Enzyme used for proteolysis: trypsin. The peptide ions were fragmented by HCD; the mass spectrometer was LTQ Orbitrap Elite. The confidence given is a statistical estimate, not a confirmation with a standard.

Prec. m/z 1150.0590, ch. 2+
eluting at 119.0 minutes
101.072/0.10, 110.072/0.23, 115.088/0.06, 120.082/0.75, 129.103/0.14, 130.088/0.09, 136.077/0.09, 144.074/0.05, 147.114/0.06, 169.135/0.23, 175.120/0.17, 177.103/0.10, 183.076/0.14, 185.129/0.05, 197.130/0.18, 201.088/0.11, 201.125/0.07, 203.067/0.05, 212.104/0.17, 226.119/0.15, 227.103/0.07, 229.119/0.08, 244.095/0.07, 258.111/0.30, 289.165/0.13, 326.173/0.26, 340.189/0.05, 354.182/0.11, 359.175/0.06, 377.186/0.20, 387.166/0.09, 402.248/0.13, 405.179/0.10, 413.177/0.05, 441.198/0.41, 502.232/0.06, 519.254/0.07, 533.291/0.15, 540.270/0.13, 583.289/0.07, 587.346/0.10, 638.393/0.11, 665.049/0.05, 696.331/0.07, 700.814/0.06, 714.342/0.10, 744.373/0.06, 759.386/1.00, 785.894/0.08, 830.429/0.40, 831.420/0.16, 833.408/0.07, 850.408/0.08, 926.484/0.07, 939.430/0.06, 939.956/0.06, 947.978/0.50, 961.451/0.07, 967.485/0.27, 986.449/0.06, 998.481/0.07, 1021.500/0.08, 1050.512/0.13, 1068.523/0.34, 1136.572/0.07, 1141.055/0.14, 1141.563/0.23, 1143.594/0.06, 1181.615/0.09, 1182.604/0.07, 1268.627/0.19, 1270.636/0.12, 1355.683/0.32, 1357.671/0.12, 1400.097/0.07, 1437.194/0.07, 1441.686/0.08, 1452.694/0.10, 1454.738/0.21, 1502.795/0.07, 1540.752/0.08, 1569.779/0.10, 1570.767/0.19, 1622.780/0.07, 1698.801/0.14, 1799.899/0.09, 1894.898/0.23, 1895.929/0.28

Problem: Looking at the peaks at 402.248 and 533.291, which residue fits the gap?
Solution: A difference of 131.043 is observed; it matches methionine (M), residue mass 131.040.

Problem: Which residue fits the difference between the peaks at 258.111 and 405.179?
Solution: Gap of 147.068 observed, consistent with residue mass 147.068 for phenylalanine (F).

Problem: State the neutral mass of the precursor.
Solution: A neutral mass of 2298.103 Da follows from (m/z − 1.00728) × 2.

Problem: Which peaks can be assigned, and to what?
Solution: 175.120 = y1, 289.165 = y3, 402.248 = y4, 533.291 = y5, 759.386 = y7, 830.429 = y8, 967.485 = y9, 1068.523 = y10, 1181.615 = y11, 1355.683 = y13, 1454.738 = y14, 1569.779 = y15, 1698.801 = y16, 947.978 = y18++, 1021.500 = y19++, 201.088 = b2, 258.111 = b3, 405.179 = b4, 502.232 = b5, 1540.752 = b15, 1050.512 = y10-H2O, 183.076 = b2-H2O, 387.166 = b4-H2O, 583.289 = b6-H2O, 377.186 = a4, 1141.055 = precursor-H2O++, 1141.563 = precursor-NH3++, 169.135 = internal-PV-CO, 197.130 = internal-PV, 201.125 = internal-SI, 227.103 = internal-PE, 229.119 = internal-VE, 326.173 = internal-PVE, 359.175 = internal-MLGG, 441.198 = internal-PVED, 540.270 = internal-PVEDV, 110.072 = Imm-H, 120.082 = Imm-F

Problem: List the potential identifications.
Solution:
#1 EAGFPVEDVSSITHAPEMLGGR, probability 99%

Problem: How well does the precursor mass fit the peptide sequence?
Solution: Since the calculated m/z is 1150.0548, the error works out to +3.7 ppm.

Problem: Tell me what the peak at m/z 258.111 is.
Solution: Ion: b3. m/z: 258.111. Corresponds to the first 3 residues (EAG), charge 1+.